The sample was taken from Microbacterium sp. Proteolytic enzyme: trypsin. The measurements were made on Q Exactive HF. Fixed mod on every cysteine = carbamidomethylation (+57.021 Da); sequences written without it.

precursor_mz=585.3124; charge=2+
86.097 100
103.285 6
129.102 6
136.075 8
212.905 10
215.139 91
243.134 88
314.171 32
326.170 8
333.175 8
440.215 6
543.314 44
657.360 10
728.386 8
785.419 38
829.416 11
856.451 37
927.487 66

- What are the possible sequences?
  IEAAGANPIDAK
How sure: 99%

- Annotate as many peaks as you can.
  86.097 (imm L/I), 129.102 (y1-H2O), 215.139 (a2), 243.134 (b2), 314.171 (b3), 326.170 (int. PID), 333.175 (y3), 440.215 (int. NPID), 543.314 (y5), 657.360 (y6), 728.386 (y7), 785.419 (y8), 856.451 (y9), 927.487 (y10)

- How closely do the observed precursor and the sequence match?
  Expected m/z 585.3117; deviation +1.2 ppm.

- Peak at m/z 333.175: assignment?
  m/z 333.175 is due to y3, that is, the last 3 residues (DAK), charge 1+.

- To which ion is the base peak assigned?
  mz=86.097; ion=imm L/I; description=the immonium ion of leucine or isoleucine

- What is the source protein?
  NADP-dependent oxidoreductase (F6W70_04460, A0AAD3ZZ67, Microbacterium maritypicum), residues 35 to 46 (not unique: other genes encoding it, 1).